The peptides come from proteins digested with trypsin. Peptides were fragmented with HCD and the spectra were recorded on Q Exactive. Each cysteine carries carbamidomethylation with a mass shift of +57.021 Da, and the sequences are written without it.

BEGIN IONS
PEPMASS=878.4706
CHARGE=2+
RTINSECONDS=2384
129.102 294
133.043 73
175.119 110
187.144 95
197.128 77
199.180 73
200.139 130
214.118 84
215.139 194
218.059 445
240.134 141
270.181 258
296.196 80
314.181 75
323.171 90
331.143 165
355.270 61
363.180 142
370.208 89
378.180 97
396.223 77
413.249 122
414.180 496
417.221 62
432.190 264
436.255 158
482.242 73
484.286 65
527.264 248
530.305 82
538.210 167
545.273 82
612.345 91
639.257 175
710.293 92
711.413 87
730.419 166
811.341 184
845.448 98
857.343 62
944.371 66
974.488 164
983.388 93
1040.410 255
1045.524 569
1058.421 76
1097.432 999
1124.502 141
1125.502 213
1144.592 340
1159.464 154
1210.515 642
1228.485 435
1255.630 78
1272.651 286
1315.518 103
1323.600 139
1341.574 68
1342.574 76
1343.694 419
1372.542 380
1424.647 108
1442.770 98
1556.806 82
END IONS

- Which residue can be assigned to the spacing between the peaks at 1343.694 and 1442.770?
  Subtraction gives 99.076, which matches the residue mass of valine (V) (99.068).

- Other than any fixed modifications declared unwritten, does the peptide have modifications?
  Modifications to report: none.

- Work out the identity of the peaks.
  175.12: y(1) +R
417.22: y(3) +QN
530.31: y(4) +L
730.42: y(6) +TV
845.45: y(7) +D
974.49: y(8) +E
1045.52: y(9) +A
1144.59: y(10) +V
1272.65: y(11) +Q
1343.69: y(12) +A
1442.77: y(13) +V
1556.81: y(14) +N
200.14: b(2) +AK
314.18: b(3) +N
413.25: b(4) +V
484.29: b(5) +A
612.35: b(6) +Q
711.41: b(7) +V
1255.63: y(11)-NH3
396.22: b(4)-NH3
370.21: internal AQVA

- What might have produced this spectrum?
  AKNVAQVAEDTVLQNR
Chance of being right: 99%
Further peaks fit a co-eluting peptide: GCITIIGGGDTATCCAK/2 at m/z 877.89, with b(2) 218.06, b(3) 331.14, y(3) 378.18, b(4) 432.19, y(4) 538.21, b(5) 545.27, y(5) 639.26, y(6) 710.29, y(7) 811.34, y(9) 983.39, y(10) 1040.41, y(11) 1097.43, y(12) 1210.52, y(13) 1323.60, y(14) 1424.65